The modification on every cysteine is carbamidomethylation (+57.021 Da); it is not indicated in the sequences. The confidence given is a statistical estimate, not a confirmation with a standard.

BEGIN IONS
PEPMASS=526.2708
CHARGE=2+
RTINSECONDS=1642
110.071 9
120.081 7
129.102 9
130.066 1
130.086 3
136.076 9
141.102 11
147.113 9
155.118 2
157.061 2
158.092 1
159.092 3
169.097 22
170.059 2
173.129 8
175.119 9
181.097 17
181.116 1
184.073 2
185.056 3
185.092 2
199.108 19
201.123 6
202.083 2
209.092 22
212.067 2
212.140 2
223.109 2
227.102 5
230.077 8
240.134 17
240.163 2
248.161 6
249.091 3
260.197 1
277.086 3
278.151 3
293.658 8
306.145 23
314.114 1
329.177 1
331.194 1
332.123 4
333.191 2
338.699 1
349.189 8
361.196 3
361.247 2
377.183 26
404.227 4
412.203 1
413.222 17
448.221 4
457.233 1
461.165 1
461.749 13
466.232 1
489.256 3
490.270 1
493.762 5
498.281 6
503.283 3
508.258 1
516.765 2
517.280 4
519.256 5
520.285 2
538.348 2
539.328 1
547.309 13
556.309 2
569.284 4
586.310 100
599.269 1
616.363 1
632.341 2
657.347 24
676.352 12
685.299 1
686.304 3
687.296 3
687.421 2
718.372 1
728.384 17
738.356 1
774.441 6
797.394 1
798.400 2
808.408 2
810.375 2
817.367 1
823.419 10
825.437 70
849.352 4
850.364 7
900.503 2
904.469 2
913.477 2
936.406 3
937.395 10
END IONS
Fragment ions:
- PA-CO internal, 141.10
- y1-NH3, 158.09
- imm(W), 159.09
- PA internal, 169.10
- y1, 175.12
- a2, 199.11
- b2-H2O, 209.09
- b2, 227.10
- PAA internal, 240.13
- y5++, 293.66
- b3-H2O, 306.15
- y6++, 329.18
- y2, 361.20
- b4-H2O, 377.18
- y8++, 413.22
- b5-H2O, 448.22
- y9++, 461.75
- b5, 466.23
- y4, 489.26
- y5-NH3, 569.28
- y5, 586.31
- y6, 657.35
- y7, 728.38
- y8-NH3, 808.41
- y8, 825.44
Peptide call: EPPAAPGAWR (high)
Mods: none
Molecular formula: C48H70N14O13
Calculated mass: 1050.5247 Da
Explained intensity: 60%
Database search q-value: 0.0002
Residues the ladder does not order: G7-A8

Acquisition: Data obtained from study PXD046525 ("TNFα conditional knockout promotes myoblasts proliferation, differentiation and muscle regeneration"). Derived from Mus musculus. Sample details: material: primary myoblasts; genotype: floxed control (Tnf flox); time: 2 days differentiation; extract: cytoplasmic protein fraction. Cleaved with trypsin. Instrument: Orbitrap Exploris 480 (fragmentation by HCD).